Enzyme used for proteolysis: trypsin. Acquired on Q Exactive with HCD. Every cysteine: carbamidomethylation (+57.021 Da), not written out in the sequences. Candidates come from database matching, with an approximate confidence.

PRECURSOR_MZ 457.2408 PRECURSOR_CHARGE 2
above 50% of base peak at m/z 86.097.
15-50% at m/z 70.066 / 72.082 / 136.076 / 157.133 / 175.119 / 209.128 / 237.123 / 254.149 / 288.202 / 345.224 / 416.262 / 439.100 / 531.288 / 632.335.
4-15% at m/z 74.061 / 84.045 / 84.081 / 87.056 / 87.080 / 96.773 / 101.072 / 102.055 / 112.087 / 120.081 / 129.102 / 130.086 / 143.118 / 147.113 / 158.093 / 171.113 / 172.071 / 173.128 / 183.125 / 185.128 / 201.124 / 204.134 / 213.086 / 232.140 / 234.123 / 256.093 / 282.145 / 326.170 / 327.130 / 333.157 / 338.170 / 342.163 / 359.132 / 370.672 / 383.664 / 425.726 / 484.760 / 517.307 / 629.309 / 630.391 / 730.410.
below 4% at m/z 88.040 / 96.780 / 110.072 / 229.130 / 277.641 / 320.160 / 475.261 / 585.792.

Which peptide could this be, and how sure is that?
{"VEPGDQIR": "90%"}

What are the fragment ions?
70.066 = immonium P, 72.082 = immonium V, 84.045 = immonium E-H2O, 86.097 = immonium L/I, 88.040 = immonium D, 101.072 = immonium Q, 102.055 = immonium E, 112.087 = immonium R-NH3, 158.093 = y(1)-NH3, 175.119 = y(1), 201.124 = a(2), 288.202 = y(2), 326.170 = b(3), 416.262 = y(3), 531.288 = y(4)

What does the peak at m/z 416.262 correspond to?
The identity of the m/z 416.262 peak is y(3): the last 3 residues (QIR), charge 1+.

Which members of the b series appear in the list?
b3.

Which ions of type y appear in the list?
y1, y2, y3 and y4.